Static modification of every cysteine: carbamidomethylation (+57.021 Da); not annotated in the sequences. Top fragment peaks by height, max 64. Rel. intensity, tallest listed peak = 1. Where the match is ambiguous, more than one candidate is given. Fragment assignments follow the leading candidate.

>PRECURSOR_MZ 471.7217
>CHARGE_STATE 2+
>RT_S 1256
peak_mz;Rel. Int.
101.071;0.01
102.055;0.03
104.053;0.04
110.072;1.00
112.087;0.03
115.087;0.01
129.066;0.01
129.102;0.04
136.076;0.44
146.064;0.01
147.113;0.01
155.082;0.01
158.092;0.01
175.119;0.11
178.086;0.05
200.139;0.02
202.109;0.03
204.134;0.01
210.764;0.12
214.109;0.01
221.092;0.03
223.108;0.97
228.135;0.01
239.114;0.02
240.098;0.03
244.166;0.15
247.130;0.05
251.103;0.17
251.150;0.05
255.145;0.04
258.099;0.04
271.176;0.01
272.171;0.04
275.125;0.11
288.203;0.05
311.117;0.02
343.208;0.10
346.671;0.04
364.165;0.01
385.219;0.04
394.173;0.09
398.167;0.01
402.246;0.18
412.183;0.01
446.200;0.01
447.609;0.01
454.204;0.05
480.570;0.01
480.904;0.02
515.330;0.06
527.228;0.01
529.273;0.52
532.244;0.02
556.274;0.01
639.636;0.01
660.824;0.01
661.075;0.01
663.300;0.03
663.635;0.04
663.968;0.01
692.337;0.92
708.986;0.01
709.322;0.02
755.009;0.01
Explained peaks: 102.055 (Imm-E), 112.087 (Imm-R-NH3), 136.076 (Imm-Y), 158.092 (y1-NH3+), 175.119 (y1+), 221.092 (internal YG), 223.108 (a2+), 251.103 (b2+), 255.145 (y2-NH3+), 272.171 (y2+), 343.208 (y3+), 346.671 (y6++), 529.273 (y5+), 692.337 (y6+)
Possible identities:
1. SYYGEAPR (0.98)
Molecular formula: C42H59N11O14; Theoretical neutral mass: 941.4243 Da; Source protein: Apical junction component 1 homolog (AJM1, C9J069); Position in protein: 343-350; Neutral mass: 941.429 Da

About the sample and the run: The sample derives from Homo sapiens. Sample conditions: strain: U2OS; material: cells; method: Q Exactive HF. Enzymatic digestion was performed using trypsin. Fragmentation was done with HCD.